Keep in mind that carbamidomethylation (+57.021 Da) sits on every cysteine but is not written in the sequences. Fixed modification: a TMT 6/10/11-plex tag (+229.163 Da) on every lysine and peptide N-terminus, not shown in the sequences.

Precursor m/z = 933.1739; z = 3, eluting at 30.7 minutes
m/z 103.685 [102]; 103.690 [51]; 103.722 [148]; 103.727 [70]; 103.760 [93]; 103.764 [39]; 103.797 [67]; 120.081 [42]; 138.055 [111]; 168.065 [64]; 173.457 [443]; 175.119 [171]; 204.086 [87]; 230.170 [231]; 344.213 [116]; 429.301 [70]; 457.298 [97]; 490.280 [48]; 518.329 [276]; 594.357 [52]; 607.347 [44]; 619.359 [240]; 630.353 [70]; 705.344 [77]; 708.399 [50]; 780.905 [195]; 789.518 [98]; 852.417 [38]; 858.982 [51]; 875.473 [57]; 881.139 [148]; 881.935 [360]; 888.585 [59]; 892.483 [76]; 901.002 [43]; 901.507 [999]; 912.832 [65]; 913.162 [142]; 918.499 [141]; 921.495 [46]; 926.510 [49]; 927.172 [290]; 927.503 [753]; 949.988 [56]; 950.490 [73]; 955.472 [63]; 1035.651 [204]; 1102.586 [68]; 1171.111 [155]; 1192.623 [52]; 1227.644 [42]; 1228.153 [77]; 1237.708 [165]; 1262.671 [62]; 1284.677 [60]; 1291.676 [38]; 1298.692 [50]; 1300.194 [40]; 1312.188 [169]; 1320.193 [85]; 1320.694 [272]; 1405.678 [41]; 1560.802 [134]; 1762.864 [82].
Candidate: NLHNITGVLMTDSDFVSAVKR with a sodium ion in place of a proton (+21.982 Da) (unlocalised) 90%
Measured neutral mass: 2796.500 Da
Assignments: immonium F 120.08, y1+ 175.12, tag ion 230.17, b1+ 344.21, a2+ 429.30, b2+ 457.30, b7++ 490.28, y7++ 518.33, b3+ 594.36, y9++ 619.36, b4+ 708.40, b12++ 780.91, y5+ 789.52, b14++ 881.94, y6+ 888.59, p-H2O+++ 927.17, p-NH3+++ 927.50, b15++ 955.47, y7+ 1035.65, y18++ 1102.59, y19++ 1171.11, y20++ 1227.64, y20++ iso1 1228.15, y9+ 1237.71, b12+ 1560.80, b14+ 1762.86

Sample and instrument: The sample was prepared from Homo sapiens. Sample conditions: material: sperm from semen; clinical group: normal. Cleavage enzyme: trypsin. How were the spectra acquired? On Orbitrap Fusion, using HCD.